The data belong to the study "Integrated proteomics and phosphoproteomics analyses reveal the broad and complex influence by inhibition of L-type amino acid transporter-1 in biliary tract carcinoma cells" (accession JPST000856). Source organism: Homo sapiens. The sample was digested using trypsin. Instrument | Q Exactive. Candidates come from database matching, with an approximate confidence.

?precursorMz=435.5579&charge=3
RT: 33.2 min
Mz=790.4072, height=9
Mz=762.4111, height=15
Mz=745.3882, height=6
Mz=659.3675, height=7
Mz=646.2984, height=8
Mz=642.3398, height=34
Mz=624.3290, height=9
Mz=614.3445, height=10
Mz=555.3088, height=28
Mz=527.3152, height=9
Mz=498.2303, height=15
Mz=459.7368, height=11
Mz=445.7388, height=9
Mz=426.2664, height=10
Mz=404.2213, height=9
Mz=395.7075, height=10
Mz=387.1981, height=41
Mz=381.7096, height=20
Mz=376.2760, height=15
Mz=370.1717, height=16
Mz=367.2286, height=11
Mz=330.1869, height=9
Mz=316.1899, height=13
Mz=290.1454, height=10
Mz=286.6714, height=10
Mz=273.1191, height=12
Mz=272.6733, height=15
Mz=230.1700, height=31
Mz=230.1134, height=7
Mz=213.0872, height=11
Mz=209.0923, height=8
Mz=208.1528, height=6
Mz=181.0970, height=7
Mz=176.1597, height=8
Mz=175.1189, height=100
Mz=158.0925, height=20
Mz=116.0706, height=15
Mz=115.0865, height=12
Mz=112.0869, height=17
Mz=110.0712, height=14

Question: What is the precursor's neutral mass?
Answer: The value is 1303.652 Da, the product of (m/z − 1.00728) and 3.

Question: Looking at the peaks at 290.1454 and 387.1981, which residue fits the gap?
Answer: The separation is 97.0527, consistent with proline (P) at residue mass 97.0528.

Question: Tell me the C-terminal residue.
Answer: It is arginine (R).

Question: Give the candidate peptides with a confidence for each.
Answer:
  [TMT6plex]-GRMDTQPDR (almost certain)

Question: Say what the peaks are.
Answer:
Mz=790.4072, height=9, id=b5+
Mz=762.4111, height=15, id=a5+
Mz=745.3882, height=6, id=?
Mz=659.3675, height=7, id=?
Mz=646.2984, height=8, id=?
Mz=642.3398, height=34, id=?
Mz=624.3290, height=9, id=?
Mz=614.3445, height=10, id=?
Mz=555.3088, height=28, id=?
Mz=527.3152, height=9, id=?
Mz=498.2303, height=15, id=y4-NH3+
Mz=459.7368, height=11, id=b6++
Mz=445.7388, height=9, id=?
Mz=426.2664, height=10, id=b2-NH3+
Mz=404.2213, height=9, id=?
Mz=395.7075, height=10, id=b5++
Mz=387.1981, height=41, id=y3+
Mz=381.7096, height=20, id=?
Mz=376.2760, height=15, id=?
Mz=370.1717, height=16, id=y3-NH3+
Mz=367.2286, height=11, id=?
Mz=330.1869, height=9, id=?
Mz=316.1899, height=13, id=?
Mz=290.1454, height=10, id=y2+
Mz=286.6714, height=10, id=?
Mz=273.1191, height=12, id=y2-NH3+
Mz=272.6733, height=15, id=?
Mz=230.1700, height=31, id=tag ion
Mz=230.1134, height=7, id=TQ internal
Mz=213.0872, height=11, id=PD internal
Mz=209.0923, height=8, id=?
Mz=208.1528, height=6, id=?
Mz=181.0970, height=7, id=?
Mz=176.1597, height=8, id=?
Mz=175.1189, height=100, id=y1+
Mz=158.0925, height=20, id=y1-NH3+
Mz=116.0706, height=15, id=?
Mz=115.0865, height=12, id=?
Mz=112.0869, height=17, id=imm R-NH3
Mz=110.0712, height=14, id=?

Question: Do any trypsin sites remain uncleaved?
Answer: Yes, 1; the enzyme did not cut after R2.

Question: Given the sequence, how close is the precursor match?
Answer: Theory gives m/z 435.5575; the error is then +1.0 ppm.